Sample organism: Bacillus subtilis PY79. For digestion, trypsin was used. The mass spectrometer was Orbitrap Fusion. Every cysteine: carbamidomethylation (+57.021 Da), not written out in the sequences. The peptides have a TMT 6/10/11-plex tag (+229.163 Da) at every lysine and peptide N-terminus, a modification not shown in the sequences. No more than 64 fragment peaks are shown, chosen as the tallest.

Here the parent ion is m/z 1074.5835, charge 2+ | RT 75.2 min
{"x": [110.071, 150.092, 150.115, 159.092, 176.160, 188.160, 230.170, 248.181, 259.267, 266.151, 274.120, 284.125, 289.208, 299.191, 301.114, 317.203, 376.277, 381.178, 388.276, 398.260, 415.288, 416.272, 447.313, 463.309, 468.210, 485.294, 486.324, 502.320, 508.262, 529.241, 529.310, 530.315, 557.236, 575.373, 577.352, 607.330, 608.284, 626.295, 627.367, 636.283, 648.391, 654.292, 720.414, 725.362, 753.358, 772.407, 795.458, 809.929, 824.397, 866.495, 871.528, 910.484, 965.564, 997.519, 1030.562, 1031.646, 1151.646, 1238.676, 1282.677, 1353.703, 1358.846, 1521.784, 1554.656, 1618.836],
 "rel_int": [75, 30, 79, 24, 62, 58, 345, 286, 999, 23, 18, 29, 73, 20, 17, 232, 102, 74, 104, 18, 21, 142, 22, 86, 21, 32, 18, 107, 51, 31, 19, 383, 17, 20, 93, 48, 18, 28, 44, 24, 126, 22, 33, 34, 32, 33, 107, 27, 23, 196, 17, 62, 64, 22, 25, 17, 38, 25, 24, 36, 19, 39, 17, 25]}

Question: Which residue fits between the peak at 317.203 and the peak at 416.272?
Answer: The two peaks differ by 99.069; this matches valine (V), residue mass 99.068.

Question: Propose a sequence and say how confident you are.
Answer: {"SVNPPADSWVAFANSK": "very high"}

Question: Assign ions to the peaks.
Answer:
  376.28 y1
  463.31 y2
  577.35 y3
  648.39 y4
  866.50 y6
  965.56 y7
  1151.65 y8
  1238.68 y9
  1521.78 y12
  1618.84 y13
  809.93 y13^2
  317.20 b1
  416.27 b2
  530.32 b3
  627.37 b4
  795.46 b6
  910.48 b7
  997.52 b8
  1282.68 b10
  1353.70 b11
  398.26 b2-H2O
  289.21 a1
  388.28 a2
  502.32 a3
  266.15 int. PPA
  274.12 int. SW
  284.13 int. PAD
  381.18 int. PPAD
  468.21 int. PPADS
  557.24 int. PADSW
  654.29 int. PPADSW
  159.09 immonium W
  230.17 tag ion